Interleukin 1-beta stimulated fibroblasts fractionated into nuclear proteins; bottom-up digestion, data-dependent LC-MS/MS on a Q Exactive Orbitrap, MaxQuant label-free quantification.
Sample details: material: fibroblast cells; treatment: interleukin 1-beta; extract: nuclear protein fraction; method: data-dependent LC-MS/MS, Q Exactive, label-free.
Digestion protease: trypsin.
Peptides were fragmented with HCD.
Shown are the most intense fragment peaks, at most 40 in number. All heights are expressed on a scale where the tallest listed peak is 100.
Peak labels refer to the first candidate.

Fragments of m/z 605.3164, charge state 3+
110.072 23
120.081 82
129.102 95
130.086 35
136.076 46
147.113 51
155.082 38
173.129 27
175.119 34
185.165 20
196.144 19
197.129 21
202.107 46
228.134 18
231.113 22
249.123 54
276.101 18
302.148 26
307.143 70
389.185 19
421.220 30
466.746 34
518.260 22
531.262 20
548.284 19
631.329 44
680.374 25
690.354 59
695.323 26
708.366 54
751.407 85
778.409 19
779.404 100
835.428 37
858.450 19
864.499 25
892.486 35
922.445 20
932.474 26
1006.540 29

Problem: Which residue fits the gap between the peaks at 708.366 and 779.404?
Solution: The peaks are 71.038 apart, matching alanine (A) with residue mass 71.037.

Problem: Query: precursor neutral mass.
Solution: Applying (m/z − 1.00728) × 3 yields 1812.927 Da.

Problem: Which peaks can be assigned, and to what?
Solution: 147.11 is y1, 307.14 is y2, 548.28 is y4, 695.32 is y5, 922.45 is y7, 518.26 is y8(2+), 421.22 is b3, 708.37 is b6, 779.40 is b7, 892.49 is b8, 1006.54 is b9, 129.10 is y1-H2O, 130.09 is y1-NH3, 531.26 is y4-NH3, 858.45 is y7-CH4SO, 202.11 is b3-H2O(2+), 690.35 is b6-H2O, 680.37 is a6, 751.41 is a7, 228.13 is internal LN, 276.10 is internal M(ox)Q, 389.19 is internal LM(ox)Q, 136.08 is Imm-Y

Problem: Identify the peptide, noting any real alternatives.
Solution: RYTISSALNLM(ox)QIC(cam)K
Confidence: 99%

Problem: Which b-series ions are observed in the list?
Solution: b3, b6, b7, b8 and b9.

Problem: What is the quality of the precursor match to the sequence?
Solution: Using the theoretical m/z of 605.3148, one obtains an error of +2.6 ppm.